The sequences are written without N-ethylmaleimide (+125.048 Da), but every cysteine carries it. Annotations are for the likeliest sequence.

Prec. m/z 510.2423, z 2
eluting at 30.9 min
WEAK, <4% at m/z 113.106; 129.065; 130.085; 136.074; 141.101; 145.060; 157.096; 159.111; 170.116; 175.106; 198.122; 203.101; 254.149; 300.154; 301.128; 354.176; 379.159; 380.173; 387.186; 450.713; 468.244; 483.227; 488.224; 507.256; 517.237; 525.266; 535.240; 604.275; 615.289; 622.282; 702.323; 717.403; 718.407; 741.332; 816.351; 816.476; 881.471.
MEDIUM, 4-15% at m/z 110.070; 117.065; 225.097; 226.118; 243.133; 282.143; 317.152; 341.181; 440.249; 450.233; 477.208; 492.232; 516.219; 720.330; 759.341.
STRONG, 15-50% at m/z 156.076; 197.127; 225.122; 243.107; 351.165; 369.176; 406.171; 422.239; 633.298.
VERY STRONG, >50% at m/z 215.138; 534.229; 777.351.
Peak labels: 110.070 imm H, 117.065 internal-GS-CO, 129.065 internal-GA, 136.074 imm Y, 145.060 internal-GS, 156.076 y1, 157.096 internal-VG, 215.138 a2, 225.097 y2-H2O, 225.122 b2-H2O, 243.107 y2, 243.133 b2, 282.143 b3-H2O, 300.154 b3, 317.152 y6^2+, 369.176 b4-H2O, 379.159 internal-GAYS, 380.173 y8-H2O^2+, 387.186 b4, 406.171 y3, 468.244 b5-H2O, 477.208 y4, 516.219 y5-H2O, 525.266 b6-H2O, 534.229 y5, 615.289 y6-H2O, 633.298 y6, 702.323 y7-H2O, 720.330 y7, 759.341 y8-H2O, 777.351 y8
Putative peptide: EIGSVGAYSH (confidence 99%)
Mods: none
Chemical formula: C44H66N12O16
Share of listed intensity explained: 76%
Measured neutral mass: 1018.470 Da
Peptide ends: one end was not made by the enzyme

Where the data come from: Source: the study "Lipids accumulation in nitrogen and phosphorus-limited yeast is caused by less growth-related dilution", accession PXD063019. The study's record names Yarrowia lipolytica and Rhodotorula toruloides. Conditions of this sample: strain: IFO0880; material: cells; method: label-free data-dependent acquisition, Orbitrap Fusion Lumos. Proteolysis: trypsin. Spectra were acquired by HCD fragmentation.